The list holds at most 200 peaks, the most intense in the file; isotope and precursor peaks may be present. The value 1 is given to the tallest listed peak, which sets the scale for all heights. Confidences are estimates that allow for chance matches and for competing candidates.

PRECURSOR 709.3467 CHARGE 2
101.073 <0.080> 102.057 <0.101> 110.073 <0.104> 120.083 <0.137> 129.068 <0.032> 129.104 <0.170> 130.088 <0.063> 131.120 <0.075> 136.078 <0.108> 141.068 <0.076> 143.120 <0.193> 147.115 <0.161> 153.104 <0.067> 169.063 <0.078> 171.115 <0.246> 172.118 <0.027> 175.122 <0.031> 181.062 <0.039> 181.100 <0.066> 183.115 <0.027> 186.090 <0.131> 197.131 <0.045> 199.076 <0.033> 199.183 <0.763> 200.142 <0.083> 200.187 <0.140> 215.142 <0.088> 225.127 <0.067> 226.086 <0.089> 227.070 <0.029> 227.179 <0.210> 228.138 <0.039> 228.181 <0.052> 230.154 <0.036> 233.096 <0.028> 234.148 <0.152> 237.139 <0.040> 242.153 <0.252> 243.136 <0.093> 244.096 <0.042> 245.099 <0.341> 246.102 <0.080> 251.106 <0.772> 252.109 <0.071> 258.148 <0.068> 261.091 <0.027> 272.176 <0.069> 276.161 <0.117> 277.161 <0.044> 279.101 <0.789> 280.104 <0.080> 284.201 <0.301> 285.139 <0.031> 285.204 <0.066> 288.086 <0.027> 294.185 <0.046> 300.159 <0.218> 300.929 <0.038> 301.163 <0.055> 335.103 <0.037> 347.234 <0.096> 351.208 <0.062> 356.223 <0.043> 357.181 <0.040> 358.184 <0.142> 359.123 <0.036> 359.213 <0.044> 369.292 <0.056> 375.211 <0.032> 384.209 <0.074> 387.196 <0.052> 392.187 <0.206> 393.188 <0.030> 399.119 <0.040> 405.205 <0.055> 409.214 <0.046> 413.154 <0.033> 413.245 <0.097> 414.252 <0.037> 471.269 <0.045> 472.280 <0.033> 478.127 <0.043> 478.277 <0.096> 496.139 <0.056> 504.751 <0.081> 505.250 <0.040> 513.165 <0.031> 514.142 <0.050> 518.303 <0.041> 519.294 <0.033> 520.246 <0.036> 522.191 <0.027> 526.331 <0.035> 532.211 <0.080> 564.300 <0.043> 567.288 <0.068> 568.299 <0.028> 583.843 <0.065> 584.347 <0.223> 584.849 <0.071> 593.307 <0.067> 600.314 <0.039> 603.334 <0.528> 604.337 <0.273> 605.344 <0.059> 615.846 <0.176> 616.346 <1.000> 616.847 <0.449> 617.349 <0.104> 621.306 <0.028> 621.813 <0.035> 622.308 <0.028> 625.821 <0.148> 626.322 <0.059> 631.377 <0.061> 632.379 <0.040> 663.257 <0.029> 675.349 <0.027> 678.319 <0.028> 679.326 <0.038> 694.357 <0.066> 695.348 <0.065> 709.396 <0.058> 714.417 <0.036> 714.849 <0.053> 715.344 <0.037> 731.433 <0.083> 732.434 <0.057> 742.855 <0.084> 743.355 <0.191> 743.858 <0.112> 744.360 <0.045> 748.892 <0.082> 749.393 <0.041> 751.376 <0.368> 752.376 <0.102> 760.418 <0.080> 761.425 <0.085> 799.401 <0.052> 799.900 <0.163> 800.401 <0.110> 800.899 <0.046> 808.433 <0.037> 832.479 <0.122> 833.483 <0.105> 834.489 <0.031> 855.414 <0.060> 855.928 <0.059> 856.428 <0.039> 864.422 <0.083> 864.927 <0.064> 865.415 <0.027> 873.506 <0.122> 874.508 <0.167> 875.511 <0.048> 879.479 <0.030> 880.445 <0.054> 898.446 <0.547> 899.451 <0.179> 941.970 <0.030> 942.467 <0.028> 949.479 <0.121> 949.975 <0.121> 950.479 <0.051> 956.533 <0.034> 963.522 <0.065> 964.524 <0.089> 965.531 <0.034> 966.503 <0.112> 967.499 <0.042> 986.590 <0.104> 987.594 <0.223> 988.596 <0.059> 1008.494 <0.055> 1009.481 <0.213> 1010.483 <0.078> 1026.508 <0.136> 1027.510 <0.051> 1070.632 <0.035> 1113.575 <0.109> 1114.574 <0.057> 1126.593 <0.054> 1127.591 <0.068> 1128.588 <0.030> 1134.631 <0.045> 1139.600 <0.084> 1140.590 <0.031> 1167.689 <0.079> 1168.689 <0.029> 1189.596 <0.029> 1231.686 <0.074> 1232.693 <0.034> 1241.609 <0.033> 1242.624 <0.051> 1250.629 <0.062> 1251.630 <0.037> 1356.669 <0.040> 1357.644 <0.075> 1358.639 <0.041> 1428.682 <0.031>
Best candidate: DYLQFGTDMLSK, probability 99%
PTMs: none
Elemental formula: C63H96N14O21S
Calculated mass: 1416.6595 Da
Share of listed intensity explained: 26%
Backbone bonds with an ion: 10 of 11
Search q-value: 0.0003
Fragment ions:
147.115,y1 +K
234.148,y2 +S
347.234,y3 +L
478.277,y4 +M
593.307,y5 +D
694.357,y6 +T
751.376,y7 +G
898.446,y8 +F
1026.508,y9 +Q
1139.600,y10 +L
279.101,b2 +DY
392.187,b3 +L
520.246,b4 +Q
129.104,y1-H2O
130.088,y1-NH3
880.445,y8-H2O
1008.494,y9-H2O
1009.481,y9-NH3
504.751,y9-H2O²⁺
261.091,b2-H2O
251.106,a2
101.073,immonium Q
120.083,immonium F
136.078,immonium Y
252.109,a2 M+1
280.104,b2 M+1
393.188,b3 M+1
505.250,y9-H2O²⁺ M+1
752.376,y7 M+1
899.451,y8 M+1
1010.483,y9-NH3 M+1
1027.510,y9 M+1
Likely co-fragmented peptide: IIGLELGADDYMTKPFSPR, 3+, precursor 708.38. Ions: y1 175.122, b2 227.179, y2 272.176, b3 284.201, b5 526.331, y5 603.334, y6 731.433, y7 832.479, y8 963.522, y9 1126.593, y10 1241.609

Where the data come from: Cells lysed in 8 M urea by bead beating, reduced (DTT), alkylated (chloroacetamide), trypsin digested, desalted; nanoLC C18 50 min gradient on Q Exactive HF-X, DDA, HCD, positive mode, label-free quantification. Recorded for this sample: material: bacterial cells; medium: meat simulation medium; time: exponential growth phase. Proteolysis was carried out with trypsin. Instrument: Q Exactive HF-X; fragmentation: HCD.